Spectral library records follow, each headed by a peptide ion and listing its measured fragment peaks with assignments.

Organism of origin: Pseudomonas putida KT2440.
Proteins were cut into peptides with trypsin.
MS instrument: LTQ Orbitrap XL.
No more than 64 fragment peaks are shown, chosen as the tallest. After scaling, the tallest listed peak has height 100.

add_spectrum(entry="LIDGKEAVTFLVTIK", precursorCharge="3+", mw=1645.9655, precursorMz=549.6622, moz=[120.081,129.102,136.076,147.113,171.112,175.119,185.164,199.180,213.160,217.136,221.127,227.174,245.129,260.198,270.181,272.170,281.112,299.173,349.187,361.245,418.714,420.224,430.189,460.314,573.395,597.335,710.902,711.415,720.467,727.392,821.517,836.416,991.611,1120.652], intensity=[100,59,4,12,7,13,16,91,8,13,3,22,3,4,4,7,7,3,15,14,27,7,3,7,13,22,21,7,8,4,24,25,3,8], annotation=["immonium F","y1-H2O","","y1","AV internal","","LV-CO internal","a2","LV internal","","","b2","","y2","","","","","","y3","","","DGKE internal","y4","y5","","y13++","","y6","b7","y7","","y9","y10"])
How sure: 99%

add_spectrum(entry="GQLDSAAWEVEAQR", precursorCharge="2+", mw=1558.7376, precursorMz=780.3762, moz=[129.103,169.061,175.119,186.087,299.171,374.214,503.258,602.325,731.366,917.448,988.486,1041.574,1059.516,1146.550,1261.580,1262.568,1374.667,1375.688], intensity=[3,24,11,100,3,14,20,23,48,78,71,18,34,35,53,20,25,7], annotation=["","b2-NH3","y1","b2","b3","y3","y4","y5","y6","y7","y8","","y9","y10","y11","","y12",""])
How sure: 99%

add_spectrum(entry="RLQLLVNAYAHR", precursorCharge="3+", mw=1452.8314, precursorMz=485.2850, moz=[110.071,120.081,129.102,136.076,173.128,175.118,185.165,210.026,213.160,219.149,224.994,246.156,383.214,398.250,406.736,441.761,448.216,511.334,519.249,546.278,555.323,563.603,617.317,624.419,660.321,711.429,723.363,723.484,731.356,759.379,830.422], intensity=[8,49,53,27,14,49,32,28,16,19,16,80,48,27,8,25,7,99,26,59,49,17,28,100,15,15,14,23,68,34,7], annotation=["immonium H","","","immonium Y","","y1","LV-CO internal","","LV internal","","","","y3","b3","","","VNAY internal","b4","","y4","","","y5","b5","","","","b6","y6","","y7"])
How sure: 99%

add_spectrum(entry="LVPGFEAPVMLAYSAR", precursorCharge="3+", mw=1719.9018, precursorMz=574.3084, moz=[120.081,136.075,155.081,175.118,185.165,213.159,217.136,302.149,333.187,385.186,431.192,496.252,502.230,567.287,680.369,698.350,811.414,829.391,1007.533], intensity=[6,6,7,6,48,12,6,9,20,5,13,76,49,100,51,40,33,38,31], annotation=["immonium F","immonium Y","PG internal","y1","a2","b2","","PGF internal","y3","","PGFE internal","y4","PGFEA internal","y5","y6","","y7","","y9"])
How sure: 99%